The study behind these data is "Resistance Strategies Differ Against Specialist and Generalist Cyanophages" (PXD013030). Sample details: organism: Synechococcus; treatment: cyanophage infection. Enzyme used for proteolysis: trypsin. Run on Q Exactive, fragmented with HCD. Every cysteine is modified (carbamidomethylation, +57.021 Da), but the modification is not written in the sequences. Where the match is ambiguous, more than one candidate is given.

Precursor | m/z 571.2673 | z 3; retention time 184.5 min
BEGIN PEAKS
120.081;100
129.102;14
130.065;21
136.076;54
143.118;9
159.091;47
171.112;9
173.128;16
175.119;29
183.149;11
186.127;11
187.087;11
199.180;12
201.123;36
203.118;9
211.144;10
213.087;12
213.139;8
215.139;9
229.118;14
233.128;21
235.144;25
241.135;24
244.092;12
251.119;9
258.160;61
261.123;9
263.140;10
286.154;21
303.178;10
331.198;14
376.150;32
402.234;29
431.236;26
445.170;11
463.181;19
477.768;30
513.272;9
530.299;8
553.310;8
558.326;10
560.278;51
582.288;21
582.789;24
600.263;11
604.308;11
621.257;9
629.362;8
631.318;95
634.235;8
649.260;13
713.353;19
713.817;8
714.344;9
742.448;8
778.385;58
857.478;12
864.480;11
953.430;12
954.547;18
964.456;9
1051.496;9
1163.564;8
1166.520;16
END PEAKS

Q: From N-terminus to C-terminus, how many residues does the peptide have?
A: 13 residues long.

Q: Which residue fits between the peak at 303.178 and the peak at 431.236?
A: Subtraction gives 128.058, which matches the residue mass of glutamine (Q) (128.059).

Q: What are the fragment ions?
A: 175.119: y1 | 303.178: y2 | 431.236: y3 | 560.278: y4 | 631.318: y5 | 778.385: y6 | 964.456: y7 | 1051.496: y8 | 1166.520: y9 | 713.817: y11(2+) | 286.154: b2 | 258.160: a2 | 233.128: internal-PY-CO | 261.123: internal-PY | 376.150: internal-PYD | 463.181: internal-PYDS | 649.260: internal-PYDSW | 120.081: imm F | 136.076: imm Y | 159.091: imm W

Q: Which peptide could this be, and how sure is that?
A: WVPYDSWFAEQQR (prob. 0.99)

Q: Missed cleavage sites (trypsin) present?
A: No site was missed.

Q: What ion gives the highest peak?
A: The annotation at m/z 120.081 is imm F, which stands for the immonium ion of phenylalanine.

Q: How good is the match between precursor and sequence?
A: Error +0.6 ppm vs. calculated m/z 571.2670.